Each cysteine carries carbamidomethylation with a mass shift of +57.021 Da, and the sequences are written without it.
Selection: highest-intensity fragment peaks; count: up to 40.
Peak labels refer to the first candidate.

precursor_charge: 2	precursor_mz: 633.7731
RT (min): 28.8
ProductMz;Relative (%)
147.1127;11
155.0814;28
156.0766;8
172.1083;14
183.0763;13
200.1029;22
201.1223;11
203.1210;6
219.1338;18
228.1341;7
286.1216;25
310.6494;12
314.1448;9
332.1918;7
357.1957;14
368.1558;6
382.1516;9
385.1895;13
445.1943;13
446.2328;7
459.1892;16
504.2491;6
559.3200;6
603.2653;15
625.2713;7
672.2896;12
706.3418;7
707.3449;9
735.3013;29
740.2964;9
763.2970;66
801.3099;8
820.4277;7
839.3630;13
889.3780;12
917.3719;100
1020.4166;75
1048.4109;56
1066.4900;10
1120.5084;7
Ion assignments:
219.1338,y2
504.2491,y5
445.1943,b3
603.2653,b5
763.2970,b6
382.1516,b6(2+)
917.3719,b8
459.1892,b8(2+)
1048.4109,b9
201.1223,y2-H2O
735.3013,a6
889.3780,a8
1020.4166,a9
155.0814,PG internal
286.1216,PGM internal
385.1895,PGMV internal
Top candidate: RQCTGCPGMVT (confident, 99%)
Mods: only the fixed ones | Elemental formula: C48H83N17O17S3 | Calculated monoisotopic mass: 1265.5315 Da | Precursor mass error: +0.1 ppm | Matched intensity: 68% | Cleavages seen: 5 of 10 | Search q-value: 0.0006 | Termini: one end was not made by the enzyme | Order not fixed by the main ion series: R1-C3, T4-G5, P7-G8, V10-T11

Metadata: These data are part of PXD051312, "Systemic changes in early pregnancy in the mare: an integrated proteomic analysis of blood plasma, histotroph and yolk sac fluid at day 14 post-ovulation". The sample derives from Equus caballus. Plasma lysed in Na2CO3 with inhibitors, sonicated, urea/thiourea denatured, reduced (DTT), alkylated (iodoacetamide), Lys-C/trypsin digested, lipids precipitated with formic acid, desalted; processed in batches of 12; LC-MS/MS on Orbitrap (Exactive Plus / Exploris 480). The protease here was trypsin. The data were collected using HCD fragmentation.